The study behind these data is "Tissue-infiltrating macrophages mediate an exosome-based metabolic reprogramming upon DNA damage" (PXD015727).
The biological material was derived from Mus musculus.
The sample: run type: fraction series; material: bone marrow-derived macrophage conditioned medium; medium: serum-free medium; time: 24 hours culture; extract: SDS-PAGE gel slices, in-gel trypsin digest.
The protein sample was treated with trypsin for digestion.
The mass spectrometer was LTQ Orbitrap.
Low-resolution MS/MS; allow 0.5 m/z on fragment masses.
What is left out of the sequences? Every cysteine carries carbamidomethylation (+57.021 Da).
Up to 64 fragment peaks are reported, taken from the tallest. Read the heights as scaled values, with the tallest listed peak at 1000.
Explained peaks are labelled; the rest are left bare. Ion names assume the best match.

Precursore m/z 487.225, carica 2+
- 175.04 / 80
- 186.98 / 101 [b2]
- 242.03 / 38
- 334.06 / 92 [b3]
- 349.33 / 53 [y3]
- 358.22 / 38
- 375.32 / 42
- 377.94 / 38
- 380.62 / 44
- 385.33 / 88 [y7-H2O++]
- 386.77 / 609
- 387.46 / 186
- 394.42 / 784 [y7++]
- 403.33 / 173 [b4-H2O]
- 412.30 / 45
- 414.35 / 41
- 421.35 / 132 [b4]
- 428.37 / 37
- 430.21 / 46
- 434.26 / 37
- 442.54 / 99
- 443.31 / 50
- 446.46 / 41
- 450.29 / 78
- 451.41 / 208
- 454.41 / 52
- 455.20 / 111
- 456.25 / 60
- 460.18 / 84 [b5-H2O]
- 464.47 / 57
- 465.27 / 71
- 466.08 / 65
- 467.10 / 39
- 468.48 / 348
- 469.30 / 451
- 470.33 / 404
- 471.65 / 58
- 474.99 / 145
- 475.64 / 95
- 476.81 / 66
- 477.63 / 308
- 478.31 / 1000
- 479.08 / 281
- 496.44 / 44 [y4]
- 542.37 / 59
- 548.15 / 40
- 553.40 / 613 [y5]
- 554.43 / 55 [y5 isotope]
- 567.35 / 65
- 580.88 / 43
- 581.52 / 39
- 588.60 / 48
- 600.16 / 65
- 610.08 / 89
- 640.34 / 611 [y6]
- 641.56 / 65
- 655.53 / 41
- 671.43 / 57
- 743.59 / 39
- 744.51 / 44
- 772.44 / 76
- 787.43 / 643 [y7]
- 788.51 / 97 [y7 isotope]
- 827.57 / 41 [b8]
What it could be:
* ADFSGM(ox)TTK (confidence 0.99)
Mods: oxidation on M6 | Chemical formula: C40H64N10O16S | Protein match: Serpin B8 (Serpinb8, O08800) | Protein positions: 297-305 | Residues whose order the peaks leave open: A1-D2